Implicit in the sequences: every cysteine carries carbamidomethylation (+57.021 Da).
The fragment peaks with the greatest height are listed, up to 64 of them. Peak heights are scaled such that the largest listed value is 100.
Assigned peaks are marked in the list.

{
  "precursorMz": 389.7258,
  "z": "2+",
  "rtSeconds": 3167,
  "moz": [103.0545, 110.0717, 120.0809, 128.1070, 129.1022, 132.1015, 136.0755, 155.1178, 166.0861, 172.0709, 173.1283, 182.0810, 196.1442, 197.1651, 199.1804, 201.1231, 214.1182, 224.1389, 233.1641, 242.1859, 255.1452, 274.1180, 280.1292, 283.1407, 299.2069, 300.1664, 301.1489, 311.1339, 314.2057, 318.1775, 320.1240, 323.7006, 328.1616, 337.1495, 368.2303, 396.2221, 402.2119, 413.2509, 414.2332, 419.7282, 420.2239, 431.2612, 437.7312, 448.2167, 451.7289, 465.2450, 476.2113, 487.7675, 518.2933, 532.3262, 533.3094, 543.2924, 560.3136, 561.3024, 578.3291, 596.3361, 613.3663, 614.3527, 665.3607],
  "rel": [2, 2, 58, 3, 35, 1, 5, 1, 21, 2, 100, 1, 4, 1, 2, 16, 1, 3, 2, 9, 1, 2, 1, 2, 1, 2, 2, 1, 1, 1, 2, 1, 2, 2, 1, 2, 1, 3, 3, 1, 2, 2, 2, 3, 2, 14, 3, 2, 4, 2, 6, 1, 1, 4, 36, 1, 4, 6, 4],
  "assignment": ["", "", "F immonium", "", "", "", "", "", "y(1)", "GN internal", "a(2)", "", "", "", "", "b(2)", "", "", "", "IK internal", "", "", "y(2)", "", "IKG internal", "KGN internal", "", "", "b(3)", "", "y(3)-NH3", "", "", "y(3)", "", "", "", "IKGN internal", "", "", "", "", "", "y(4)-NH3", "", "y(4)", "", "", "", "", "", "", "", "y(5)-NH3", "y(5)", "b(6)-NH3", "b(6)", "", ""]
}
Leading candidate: SLIKGNF
ID confidence: secure
Formula: C36H59N9O10 | Backbone bonds with an ion: 5 of 6 | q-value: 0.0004 | Order not shown by the fragments: S1-L2

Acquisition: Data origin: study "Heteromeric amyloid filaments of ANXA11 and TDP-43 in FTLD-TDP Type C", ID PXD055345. organism=Homo sapiens. Experimental condition: material: prefrontal cortex, sarkosyl-insoluble filament extract; clinical group: FTLD-TDP type C; extract: sarkosyl-insoluble, chymotrypsin digest; fraction: 3. Digestion: chymotrypsin. Instrument: Q Exactive Plus (fragmentation by HCD).